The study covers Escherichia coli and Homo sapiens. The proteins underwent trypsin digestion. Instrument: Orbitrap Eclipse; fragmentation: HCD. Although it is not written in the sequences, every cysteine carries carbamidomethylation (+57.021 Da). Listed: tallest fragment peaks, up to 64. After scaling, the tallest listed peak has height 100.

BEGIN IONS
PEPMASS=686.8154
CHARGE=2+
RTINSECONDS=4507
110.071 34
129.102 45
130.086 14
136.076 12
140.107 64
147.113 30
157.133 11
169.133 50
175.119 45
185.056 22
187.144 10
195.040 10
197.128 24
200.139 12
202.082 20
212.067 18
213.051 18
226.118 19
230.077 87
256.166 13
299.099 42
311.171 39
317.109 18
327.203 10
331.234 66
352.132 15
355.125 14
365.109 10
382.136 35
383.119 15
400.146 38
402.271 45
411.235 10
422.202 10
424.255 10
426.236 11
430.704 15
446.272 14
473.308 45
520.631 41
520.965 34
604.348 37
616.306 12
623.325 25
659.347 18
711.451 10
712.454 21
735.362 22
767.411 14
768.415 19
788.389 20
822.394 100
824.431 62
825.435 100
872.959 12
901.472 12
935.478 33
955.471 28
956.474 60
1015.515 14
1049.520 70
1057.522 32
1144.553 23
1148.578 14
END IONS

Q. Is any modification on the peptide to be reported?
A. Yes. Present: propionylation on K11.

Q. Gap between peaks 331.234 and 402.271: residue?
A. The gap equals 71.037 and corresponds to alanine (A), which has a residue mass of 71.037.

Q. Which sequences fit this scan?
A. DNSTMGYMAAK[+56.0262]K
Reliability: 0.90

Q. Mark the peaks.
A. 129.102 -> y1-H2O; 130.086 -> y1-NH3; 136.076 -> Y immonium; 147.113 -> y1; 202.082 -> a2; 212.067 -> b2-H2O; 213.051 -> b2-NH3; 230.077 -> b2; 299.099 -> b3-H2O; 317.109 -> b3; 327.203 -> AAK[+56.0262] internal; 331.234 -> y2; 352.132 -> MGY internal; 400.146 -> b4-H2O; 402.271 -> y3; 473.308 -> y4; 604.348 -> y5; 767.411 -> y6; 824.431 -> y7; 955.471 -> y8